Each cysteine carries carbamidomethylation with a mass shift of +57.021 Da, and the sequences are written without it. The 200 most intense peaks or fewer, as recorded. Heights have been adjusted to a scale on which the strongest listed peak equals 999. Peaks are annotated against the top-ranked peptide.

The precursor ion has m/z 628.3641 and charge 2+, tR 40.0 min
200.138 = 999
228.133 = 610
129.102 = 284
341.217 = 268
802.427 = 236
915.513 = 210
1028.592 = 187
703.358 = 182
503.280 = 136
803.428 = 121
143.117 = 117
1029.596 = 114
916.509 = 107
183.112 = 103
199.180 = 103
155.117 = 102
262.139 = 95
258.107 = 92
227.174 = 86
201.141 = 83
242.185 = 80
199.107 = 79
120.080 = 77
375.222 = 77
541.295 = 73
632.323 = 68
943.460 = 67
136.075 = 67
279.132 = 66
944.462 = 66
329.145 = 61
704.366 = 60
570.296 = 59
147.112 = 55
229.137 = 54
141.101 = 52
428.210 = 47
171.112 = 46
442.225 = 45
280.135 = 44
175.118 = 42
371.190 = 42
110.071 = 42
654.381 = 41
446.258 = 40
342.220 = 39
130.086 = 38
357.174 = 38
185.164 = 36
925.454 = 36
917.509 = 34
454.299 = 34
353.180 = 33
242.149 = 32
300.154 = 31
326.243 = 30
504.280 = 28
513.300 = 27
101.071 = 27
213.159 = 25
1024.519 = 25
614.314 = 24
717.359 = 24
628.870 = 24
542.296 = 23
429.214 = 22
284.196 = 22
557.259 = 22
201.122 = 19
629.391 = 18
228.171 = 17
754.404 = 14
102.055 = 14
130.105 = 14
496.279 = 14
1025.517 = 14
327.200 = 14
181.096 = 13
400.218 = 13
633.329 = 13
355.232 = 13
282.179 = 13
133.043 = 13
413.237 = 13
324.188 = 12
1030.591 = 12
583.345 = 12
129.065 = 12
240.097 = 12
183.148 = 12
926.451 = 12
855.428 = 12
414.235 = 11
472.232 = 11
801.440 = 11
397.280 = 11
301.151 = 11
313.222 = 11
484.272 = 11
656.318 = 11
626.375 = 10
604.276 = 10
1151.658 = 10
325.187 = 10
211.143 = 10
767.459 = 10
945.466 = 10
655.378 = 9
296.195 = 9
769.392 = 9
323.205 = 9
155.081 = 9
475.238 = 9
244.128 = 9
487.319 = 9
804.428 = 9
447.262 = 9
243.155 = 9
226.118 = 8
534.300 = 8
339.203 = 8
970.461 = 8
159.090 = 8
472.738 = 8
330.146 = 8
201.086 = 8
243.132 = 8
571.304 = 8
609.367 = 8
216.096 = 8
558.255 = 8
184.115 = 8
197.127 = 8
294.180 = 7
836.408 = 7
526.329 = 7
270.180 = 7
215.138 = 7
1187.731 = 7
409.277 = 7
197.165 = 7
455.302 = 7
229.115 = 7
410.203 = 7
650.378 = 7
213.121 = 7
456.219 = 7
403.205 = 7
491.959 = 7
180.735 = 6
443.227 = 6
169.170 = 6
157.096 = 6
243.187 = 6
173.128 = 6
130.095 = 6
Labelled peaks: y1 at 147.112; y2 at 262.139; y3 at 375.222; y4 at 446.258; y5 at 503.280; y6 at 632.323; y7 at 703.358; y8 at 802.427; y9 at 915.513; y10 at 1028.592; b2 at 228.133; b3 at 341.217; b4 at 454.299; y1-H2O at 129.102; y1-NH3 at 130.086; y2-H2O at 244.128; y6-H2O at 614.314; b3-H2O at 323.205; b3-NH3 at 324.188; a2 at 200.138; a3 at 313.222; int GA-CO at 101.071; int GA at 129.065; int VA-CO at 143.117; int VA at 171.112; int IV-CO at 185.164; int II-CO at 199.180; int AE at 201.086; int ID-CO at 201.122; int IV at 213.159; int II at 227.174; int ID at 229.115; int AEG-H2O at 240.097; int GAI at 242.149; int AEG at 258.107; int IVA at 284.196; int VAE at 300.154; int IIV at 326.243; int AEGA at 329.145; int VAEG at 357.174; int EGAI at 371.190; int IIVA at 397.280; int IVAE at 413.237; imm E at 102.055; y1-H2O M+1 at 130.105; a2 M+1 at 201.141; b2 M+1 at 229.137; int GAI M+1 at 243.155; int AEGA M+1 at 330.146; b3 M+1 at 342.220; y4 M+1 at 447.262; b4 M+1 at 455.302; y5 M+1 at 504.280; y6 M+1 at 633.329; y7 M+1 at 704.366; y8 M+1 at 803.428; y8 M+2 at 804.428; y9 M+1 at 916.509; y9 M+2 at 917.509; y10 M+1 at 1029.596; y10 M+2 at 1030.591
Candidates, best first:
  NIIIVAEGAIDK | 99%
PTMs: none | Chemical formula: C56H98N14O18 | Monoisotopic mass: 1254.7184 Da | Share of listed intensity explained: 72% | Cleavages seen: 10 of 11 | Protein: ATP-dependent 6-phosphofructokinase, muscle type (PFKM, P08237) | Species: Homo sapiens | Observed mass: 1254.714 Da | Order not fixed by the main ion series: N1-I2

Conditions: The sample material stems from Homo sapiens. The sample: run type: fraction series; strain: MHCC97H; material: cells; health: hepatocellular carcinoma; method: Q Exactive, data-dependent LC-MS/MS. Frag. method: HCD.